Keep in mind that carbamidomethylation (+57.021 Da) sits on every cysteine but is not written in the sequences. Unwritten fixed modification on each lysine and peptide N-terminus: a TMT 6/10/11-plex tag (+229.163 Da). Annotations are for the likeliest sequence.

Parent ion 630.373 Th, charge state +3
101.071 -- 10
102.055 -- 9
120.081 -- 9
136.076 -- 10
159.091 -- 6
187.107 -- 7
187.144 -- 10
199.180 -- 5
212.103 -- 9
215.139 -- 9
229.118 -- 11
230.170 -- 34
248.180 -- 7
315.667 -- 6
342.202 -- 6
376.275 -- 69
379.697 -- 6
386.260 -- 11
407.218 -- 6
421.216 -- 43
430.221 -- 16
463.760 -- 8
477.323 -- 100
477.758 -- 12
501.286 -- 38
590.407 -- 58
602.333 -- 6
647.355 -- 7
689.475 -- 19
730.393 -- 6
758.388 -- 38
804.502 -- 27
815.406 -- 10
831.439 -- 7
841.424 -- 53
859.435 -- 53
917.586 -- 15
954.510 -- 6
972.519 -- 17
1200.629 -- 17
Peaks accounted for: 101.071 -> imm Q; 102.055 -> imm E; 187.144 -> TI-CO internal; 215.139 -> TI internal; 229.118 -> ID internal; 230.170 -> cleaved tag; 342.202 -> IID internal; 376.275 -> y1; 386.260 -> b2; 477.323 -> y2; 501.286 -> b3; 590.407 -> y3; 689.475 -> y4; 730.393 -> a5; 758.388 -> b5; 804.502 -> y5; 831.439 -> a6; 841.424 -> b6-H2O; 859.435 -> b6; 917.586 -> y6; 954.510 -> b7-H2O; 972.519 -> b7; 1200.629 -> b9
Top candidate: GVDEQTIIDVLTK (very strong)
Modifications: only the fixed ones
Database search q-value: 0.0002
Protein's organism: Oreochromis niloticus
Observed mass: 1888.097 Da

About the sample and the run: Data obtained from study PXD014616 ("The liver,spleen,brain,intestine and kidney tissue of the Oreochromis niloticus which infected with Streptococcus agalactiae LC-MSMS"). Derived from Oreochromis niloticus niloticus. Sample conditions: fraction: 10. Proteins were cut into peptides with trypsin. Setup: Q Exactive, HCD.